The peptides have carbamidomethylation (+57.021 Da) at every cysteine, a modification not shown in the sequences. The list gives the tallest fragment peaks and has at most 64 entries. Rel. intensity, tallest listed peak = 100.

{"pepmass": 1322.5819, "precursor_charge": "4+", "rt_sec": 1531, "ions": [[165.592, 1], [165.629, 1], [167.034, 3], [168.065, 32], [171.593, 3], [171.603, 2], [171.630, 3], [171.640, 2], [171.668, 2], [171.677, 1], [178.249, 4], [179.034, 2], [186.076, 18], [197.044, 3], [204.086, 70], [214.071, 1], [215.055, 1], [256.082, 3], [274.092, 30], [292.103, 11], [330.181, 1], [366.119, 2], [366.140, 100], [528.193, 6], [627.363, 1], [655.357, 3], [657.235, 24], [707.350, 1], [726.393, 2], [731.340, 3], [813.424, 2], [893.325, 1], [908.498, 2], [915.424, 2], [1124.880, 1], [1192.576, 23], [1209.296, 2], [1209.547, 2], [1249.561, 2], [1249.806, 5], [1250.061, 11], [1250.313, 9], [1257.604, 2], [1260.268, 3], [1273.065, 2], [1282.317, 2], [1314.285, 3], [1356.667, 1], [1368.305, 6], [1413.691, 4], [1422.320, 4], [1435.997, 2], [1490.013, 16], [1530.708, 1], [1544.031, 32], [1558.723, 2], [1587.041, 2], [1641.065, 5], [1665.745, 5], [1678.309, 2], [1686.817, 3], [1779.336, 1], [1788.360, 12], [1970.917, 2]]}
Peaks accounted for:
* 731.340 = y6
* 915.424 = y8 +PS
* 1257.604 = y10 +WR
* 1356.667 = y11 +V
* 1413.691 = y12 +G
* 707.350 = y12²⁺
* 655.357 = b6
* 726.393 = b7 +A
* 813.424 = b8 +S
* 330.181 = b3-H2O
* 908.498 = b9-H2O
* 627.363 = a6
* 168.065 = ox HexNAc-2H2O
* 186.076 = ox HexNAc-H2O
* 204.086 = ox HexNAc
* 274.092 = ox NeuAc-H2O
* 292.103 = ox NeuAc
* 366.140 = ox HexHexNAc
* 528.193 = ox Hex2HexNAc
* 657.235 = ox HexHexNAcNeuAc
* 1124.880 = Y0³⁺
* 1192.576 = Y1³⁺
* 1260.268 = Y2³⁺
* 1314.285 = Y3³⁺
* 1368.305 = Y4³⁺
* 1422.320 = Y5³⁺
* 1686.817 = Y0²⁺
* 1788.360 = Y1²⁺
* 1970.917 = Y3²⁺
Suggested sequence: FSLLGHASISCTVEN[+1913.6770]ETIGVWRPSPPTCEK as its M+1 isotope
How sure: highly likely
PTMs: an N-glycan of composition HexNAc4Hex5NeuAc1 on N15
Molecular formula: C220H349N45O100S2
Theoretical neutral mass: 5285.3049 Da
Matched intensity: 73%
Protein match: C4b-binding protein alpha chain (C4BPA, P04003)
Order taken from the database: F1-H6, I9-I18, W21-R22, P23-S24, P25-K30

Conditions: Sample organism: Homo sapiens. Conditions of this sample: material: blood plasma IgG; clinical group: healthy control. The digestion used trypsin. Peptides were fragmented with HCD and the spectra were recorded on Orbitrap Fusion Lumos.